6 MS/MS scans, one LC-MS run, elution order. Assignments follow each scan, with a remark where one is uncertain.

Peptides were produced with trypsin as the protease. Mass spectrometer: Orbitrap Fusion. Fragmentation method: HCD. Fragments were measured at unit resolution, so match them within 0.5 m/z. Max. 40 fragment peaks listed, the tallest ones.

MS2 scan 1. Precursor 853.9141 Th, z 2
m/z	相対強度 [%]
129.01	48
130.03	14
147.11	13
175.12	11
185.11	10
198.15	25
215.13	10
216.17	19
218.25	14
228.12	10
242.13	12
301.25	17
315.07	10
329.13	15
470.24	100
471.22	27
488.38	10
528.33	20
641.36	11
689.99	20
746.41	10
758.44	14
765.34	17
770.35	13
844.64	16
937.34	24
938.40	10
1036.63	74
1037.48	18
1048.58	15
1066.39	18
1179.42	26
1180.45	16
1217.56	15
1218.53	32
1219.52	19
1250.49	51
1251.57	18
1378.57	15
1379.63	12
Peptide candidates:
* GSALKALEGDAEW(diox)EAK (85%)
* something unlisted (15%)
Explained intensity: 49%; Cleavages seen: 9 of 15
Matched peaks: 129.01 (y1-H2O); 147.11 (y1); 198.15 (b3-H2O); 216.17 (b3); 218.25 (y2); 329.13 (b4); 528.33 (b6); 641.36 (b7); 689.99 (y12 2+); 746.41 (y13 2+); 765.34 (y6); 770.35 (b8); 937.34 (y8); 938.40 (y8 iso1); 1066.39 (y9); 1179.42 (y10); 1180.45 (y10 iso1); 1250.49 (y11); 1251.57 (y11 iso1); 1378.57 (y12); 1379.63 (y12 iso1)

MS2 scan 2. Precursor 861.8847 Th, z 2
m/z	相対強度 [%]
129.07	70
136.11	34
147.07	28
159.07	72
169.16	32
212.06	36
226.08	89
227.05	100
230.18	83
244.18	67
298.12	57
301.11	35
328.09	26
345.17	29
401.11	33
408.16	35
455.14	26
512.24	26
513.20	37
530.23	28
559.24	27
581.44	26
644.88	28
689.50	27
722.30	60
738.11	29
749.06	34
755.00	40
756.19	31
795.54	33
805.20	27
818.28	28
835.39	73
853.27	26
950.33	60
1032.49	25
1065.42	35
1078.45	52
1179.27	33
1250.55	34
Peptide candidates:
* WKDEYLDQGN(deam)QTQP (85%)
* something unlisted (15%)
Explained intensity: 40%; Cleavages seen: 8 of 13
Matched peaks: 136.11 (imm. Y); 226.08 (y2-H2O); 244.18 (y2); 298.12 (b2-NH3); 328.09 (y3-NH3); 345.17 (y3); 455.14 (y4-H2O); 559.24 (b4); 722.30 (b5); 818.28 (b6-NH3); 835.39 (b6); 950.33 (b7); 1078.45 (b8); 1250.55 (b10)

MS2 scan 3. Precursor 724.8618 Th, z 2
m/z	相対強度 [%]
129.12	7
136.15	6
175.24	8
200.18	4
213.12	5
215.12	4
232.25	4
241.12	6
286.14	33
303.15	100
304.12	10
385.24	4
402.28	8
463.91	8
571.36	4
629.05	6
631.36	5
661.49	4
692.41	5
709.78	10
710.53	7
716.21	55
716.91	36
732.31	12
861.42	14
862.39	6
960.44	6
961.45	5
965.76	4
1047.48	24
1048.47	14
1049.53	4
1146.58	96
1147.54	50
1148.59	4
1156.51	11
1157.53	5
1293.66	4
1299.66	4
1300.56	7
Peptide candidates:
* (carb)-MQVSVETTQGLGR (55%)
* something unlisted (45%)
Matched peaks: 175.24 (y1 or b1); 215.12 (y2-NH3); 232.25 (y2); 286.14 (b2-NH3); 303.15 (b2); 571.36 (b5-NH3); 631.36 (y6); 716.21 (precursor-H2O 2+); 732.31 (y7); 861.42 (y8); 862.39 (y8 iso1); 960.44 (y9); 961.45 (y9 iso1); 1047.48 (b9 or y10); 1146.58 (y11); 1147.54 (y11 iso1)

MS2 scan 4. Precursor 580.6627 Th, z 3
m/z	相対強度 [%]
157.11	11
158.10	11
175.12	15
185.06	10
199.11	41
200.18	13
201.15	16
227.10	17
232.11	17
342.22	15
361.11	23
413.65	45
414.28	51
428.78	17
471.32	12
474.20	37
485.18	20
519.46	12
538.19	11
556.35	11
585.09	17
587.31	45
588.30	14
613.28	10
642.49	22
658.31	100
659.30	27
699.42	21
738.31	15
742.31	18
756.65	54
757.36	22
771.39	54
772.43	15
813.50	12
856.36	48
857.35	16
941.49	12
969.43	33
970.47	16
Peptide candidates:
* (ac)-LKGNTGENLLALLEGR (70%)
* something unlisted (30%)
Matched peaks: 157.11 (y1-H2O); 158.10 (y1-NH3); 175.12 (y1); 232.11 (y2); 361.11 (y3); 428.78 (b8 2+); 474.20 (y4); 485.18 (b9 2+); 538.19 (b5-H2O); 556.35 (b5); 587.31 (y5); 588.30 (y5 iso1); 613.28 (b6); 658.31 (y6); 659.30 (y6 iso1); 742.31 (b7); 771.39 (y7); 772.43 (y7 iso1); 856.36 (b8); 857.35 (b8 iso1); 969.43 (b9); 970.47 (b9 iso1)

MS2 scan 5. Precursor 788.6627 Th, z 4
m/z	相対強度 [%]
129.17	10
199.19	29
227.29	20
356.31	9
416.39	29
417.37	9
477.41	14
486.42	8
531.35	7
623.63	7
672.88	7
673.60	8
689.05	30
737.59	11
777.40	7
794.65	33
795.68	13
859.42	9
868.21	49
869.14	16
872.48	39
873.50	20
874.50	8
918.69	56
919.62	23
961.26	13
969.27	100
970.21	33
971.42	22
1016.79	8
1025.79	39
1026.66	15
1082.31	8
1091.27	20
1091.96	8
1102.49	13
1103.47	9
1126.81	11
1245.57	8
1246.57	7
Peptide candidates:
* LLEAK(carb)NSTAMLTTFNEVNMKPIMDLRK (80%)
* something unlisted (20%)
Matched peaks: 129.17 (y1-H2O); 199.19 (a2); 227.29 (b2); 356.31 (b3); 416.39 (y3); 417.37 (y3 iso1); 486.42 (b9 2+); 531.35 (y4); 623.63 (y10 2+); 672.88 (y11 2+); 737.59 (y12 2+); 794.65 (y13 2+); 859.42 (y14-NH3 2+ or y14-H2O 2+); 868.21 (y14 2+); 872.48 (y7); 873.50 (y7 iso1); 918.69 (y15 2+); 969.27 (y16 2+); 1016.79 (y17-H2O 2+); 1025.79 (y17 2+); 1082.31 (y18-H2O 2+); 1091.27 (y18 2+); 1102.49 (b10); 1103.47 (b10 iso1); 1126.81 (y19 2+)

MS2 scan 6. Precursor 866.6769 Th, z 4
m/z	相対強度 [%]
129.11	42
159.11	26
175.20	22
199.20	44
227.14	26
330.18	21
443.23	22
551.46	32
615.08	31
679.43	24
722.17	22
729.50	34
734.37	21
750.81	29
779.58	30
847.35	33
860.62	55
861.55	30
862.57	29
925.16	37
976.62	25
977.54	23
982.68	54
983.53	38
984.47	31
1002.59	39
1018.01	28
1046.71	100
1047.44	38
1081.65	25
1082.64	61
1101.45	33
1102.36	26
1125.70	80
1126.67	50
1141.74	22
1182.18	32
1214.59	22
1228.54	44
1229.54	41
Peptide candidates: not identified